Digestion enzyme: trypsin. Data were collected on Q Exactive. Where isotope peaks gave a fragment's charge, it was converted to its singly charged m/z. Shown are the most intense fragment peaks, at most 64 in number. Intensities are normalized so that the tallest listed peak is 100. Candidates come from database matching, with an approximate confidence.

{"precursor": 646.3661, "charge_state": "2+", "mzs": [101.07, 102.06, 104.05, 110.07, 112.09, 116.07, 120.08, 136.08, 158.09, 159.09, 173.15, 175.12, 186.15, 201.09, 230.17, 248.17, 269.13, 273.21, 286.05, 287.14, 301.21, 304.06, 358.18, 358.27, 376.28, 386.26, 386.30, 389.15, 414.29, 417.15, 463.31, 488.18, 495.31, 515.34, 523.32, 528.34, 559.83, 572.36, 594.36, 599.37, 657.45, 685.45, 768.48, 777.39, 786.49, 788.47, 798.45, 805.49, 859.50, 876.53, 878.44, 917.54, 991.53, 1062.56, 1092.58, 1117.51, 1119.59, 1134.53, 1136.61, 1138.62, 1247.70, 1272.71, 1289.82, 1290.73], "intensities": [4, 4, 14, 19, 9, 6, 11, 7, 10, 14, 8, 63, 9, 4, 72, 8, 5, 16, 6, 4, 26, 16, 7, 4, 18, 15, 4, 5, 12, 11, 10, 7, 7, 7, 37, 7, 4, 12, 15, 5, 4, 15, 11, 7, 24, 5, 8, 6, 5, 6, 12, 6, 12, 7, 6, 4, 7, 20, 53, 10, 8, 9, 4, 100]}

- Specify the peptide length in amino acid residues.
  Peptide length = 10 residues.

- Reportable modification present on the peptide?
  Yes. Mods: a TMT 6/10/11-plex tag on the N-terminus.

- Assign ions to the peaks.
  102.06 imm E; 104.05 imm M; 112.09 imm R-NH3; 158.09 y1-NH3; 175.12 y1; 230.17 whole tag; 273.21 a1; 287.14 y2-NH3; 301.21 b1; 358.18 y3-NH3; 386.30 a2; 414.29 b2; 515.34 b3; 572.36 b4; 657.45 a5; 685.45 b5; 768.48 b6-H2O; 777.39 y7; 786.49 b6; 878.44 y8; 917.54 b7; 991.53 y9

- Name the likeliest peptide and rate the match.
  [+229.1629]-ALTGLTMAER (confidence 99%)

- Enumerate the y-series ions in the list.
  y1, y7, y8 and y9.

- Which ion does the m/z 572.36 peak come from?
  m/z 572.36 is assigned as b4, that is, the first 4 residues (ALTG), charge 1+.